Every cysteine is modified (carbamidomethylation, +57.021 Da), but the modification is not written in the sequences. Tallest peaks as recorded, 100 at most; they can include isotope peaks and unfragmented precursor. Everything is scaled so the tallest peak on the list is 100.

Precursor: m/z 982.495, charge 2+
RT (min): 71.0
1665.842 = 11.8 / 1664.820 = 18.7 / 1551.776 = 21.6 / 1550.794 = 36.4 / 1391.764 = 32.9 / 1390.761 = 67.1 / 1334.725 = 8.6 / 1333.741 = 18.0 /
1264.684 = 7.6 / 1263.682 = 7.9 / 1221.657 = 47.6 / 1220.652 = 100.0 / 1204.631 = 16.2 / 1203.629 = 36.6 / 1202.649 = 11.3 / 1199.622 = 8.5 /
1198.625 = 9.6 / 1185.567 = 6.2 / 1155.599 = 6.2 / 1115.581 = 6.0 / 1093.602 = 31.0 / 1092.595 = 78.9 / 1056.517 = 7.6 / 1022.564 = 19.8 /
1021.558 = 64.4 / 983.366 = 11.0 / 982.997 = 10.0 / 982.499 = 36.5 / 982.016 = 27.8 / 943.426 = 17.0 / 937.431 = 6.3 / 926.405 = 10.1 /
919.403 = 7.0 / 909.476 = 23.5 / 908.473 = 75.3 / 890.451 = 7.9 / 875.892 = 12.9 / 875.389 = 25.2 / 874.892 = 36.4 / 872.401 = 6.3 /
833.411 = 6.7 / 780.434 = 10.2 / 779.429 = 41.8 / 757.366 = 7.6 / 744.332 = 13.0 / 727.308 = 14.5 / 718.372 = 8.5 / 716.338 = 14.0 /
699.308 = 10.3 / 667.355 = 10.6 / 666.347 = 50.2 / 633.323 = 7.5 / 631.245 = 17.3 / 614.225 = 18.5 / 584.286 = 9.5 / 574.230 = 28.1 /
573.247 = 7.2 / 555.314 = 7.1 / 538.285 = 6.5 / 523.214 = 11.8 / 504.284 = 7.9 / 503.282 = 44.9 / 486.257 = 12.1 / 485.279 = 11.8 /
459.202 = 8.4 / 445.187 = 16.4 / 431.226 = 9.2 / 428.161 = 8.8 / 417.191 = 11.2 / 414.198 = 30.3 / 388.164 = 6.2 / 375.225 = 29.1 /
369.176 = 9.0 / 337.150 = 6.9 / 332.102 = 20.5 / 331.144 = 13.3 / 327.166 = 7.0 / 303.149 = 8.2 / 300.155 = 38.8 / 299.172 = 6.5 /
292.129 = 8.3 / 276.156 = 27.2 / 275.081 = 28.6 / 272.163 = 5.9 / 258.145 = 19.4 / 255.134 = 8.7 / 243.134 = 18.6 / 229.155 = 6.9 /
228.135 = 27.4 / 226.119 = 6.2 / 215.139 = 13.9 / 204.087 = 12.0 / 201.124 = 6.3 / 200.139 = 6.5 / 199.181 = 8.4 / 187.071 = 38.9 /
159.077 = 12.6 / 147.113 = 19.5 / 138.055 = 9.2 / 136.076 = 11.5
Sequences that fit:
1) DALNCGIQAIELYQVEK [99%]
Modified residues: only the fixed ones; Chemical formula: C85H138N22O29S; Theoretical neutral mass: 1962.9721 Da; Matched intensity: 77%; Cleavages seen: 15 of 16; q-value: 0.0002; From protein: Dynein light chain (PSYICH_LOCUS7853, A0A9P0GB20); Neutral mass: 1962.975 Da; Order not shown by the fragments: D1-A2
Explained peaks:
imm(Y) 136.076
y1 147.113
a2 159.077
b2 187.071
int LN-CO 200.139
int IE-CO 215.139
int LN 228.135
int IE 243.134
y2-H2O 258.145
a3 272.163
int NC 275.081
y2 276.156
int YQ 292.129
int ALN 299.172
b3 300.155
int CGI 331.144
int NCG 332.102
y3 375.225
int LNC 388.164
b4 414.198
int LNCG 445.187
int ALNC 459.202
y4-NH3 486.257
y4 503.282
int LYQV 504.284
y9-NH3 2+ 538.285
b5 574.230
b6-NH3 614.225
b6 631.245
y5 666.347
y5 M+1 667.355
a7 716.338
b7-NH3 727.308
b7 744.332
y6 779.429
y6 M+1 780.434
b8 872.401
y7 908.473
y7 M+1 909.476
b9-NH3 926.405
b9 943.426
precursor 2+ 982.499
precursor 2+ M+1 982.997
y8 1021.558
y8 M+1 1022.564
b10 1056.517
y9 1092.595
y9 M+1 1093.602
b11 1185.567
y10-H2O 1202.649
y10-NH3 1203.629
y10-NH3 M+1 1204.631
y10 1220.652
y10 M+1 1221.657
y11 1333.741
y12 1390.761
y12 M+1 1391.764
y13 1550.794
y14 1664.820

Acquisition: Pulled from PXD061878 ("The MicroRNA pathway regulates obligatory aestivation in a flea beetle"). The sample analysed here came from Psylliodes chrysocephalus. Conditions of this sample: material: whole body, adult females (pool of 4). Digested with trypsin. Fragmentation: HCD; instrument: Q Exactive.